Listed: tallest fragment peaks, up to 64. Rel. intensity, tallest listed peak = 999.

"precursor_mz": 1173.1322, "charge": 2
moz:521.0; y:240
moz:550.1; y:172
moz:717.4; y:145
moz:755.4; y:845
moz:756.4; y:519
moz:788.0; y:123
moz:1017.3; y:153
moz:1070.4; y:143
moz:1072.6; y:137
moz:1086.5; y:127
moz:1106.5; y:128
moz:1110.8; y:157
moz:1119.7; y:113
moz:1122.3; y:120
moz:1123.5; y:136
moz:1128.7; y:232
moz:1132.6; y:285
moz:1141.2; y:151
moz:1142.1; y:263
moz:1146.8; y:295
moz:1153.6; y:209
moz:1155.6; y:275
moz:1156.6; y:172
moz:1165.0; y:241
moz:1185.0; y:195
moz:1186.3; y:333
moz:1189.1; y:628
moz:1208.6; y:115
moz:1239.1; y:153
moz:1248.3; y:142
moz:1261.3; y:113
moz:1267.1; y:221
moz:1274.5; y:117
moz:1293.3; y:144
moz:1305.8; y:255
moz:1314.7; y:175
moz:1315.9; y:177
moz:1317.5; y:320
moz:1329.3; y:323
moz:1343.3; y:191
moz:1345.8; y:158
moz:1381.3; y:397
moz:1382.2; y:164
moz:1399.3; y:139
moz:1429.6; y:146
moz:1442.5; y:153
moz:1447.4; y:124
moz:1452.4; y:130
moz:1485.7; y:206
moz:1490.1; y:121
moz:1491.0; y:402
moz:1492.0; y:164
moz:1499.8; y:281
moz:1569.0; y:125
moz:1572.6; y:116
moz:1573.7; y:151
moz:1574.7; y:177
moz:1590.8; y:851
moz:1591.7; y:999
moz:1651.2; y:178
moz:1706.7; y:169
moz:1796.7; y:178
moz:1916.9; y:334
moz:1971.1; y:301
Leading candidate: (tmt)-LSPLDSETLENEANNIK(tmt)
Est. probability: 45%
Competing matches: something unlisted 55%
Observed mass: 2344.250 Da
Peak annotations: {"717.4": "y4", "755.4": "b5", "756.4": "b5 M+1", "1072.6": "b8", "1165.0": "p-NH3^2", "1314.7": "b10", "1315.9": "b10 M+1", "1485.7": "y11-H2O", "1590.8": "y12", "1591.7": "y12 M+1"}

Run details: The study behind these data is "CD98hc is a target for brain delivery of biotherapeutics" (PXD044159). The sample is from Homo sapiens. Proteins were subjected to digestion with trypsin. The peptide ions were fragmented by CID; the mass spectrometer was Orbitrap Fusion. MS2 resolution: low (0.5 m/z tolerance).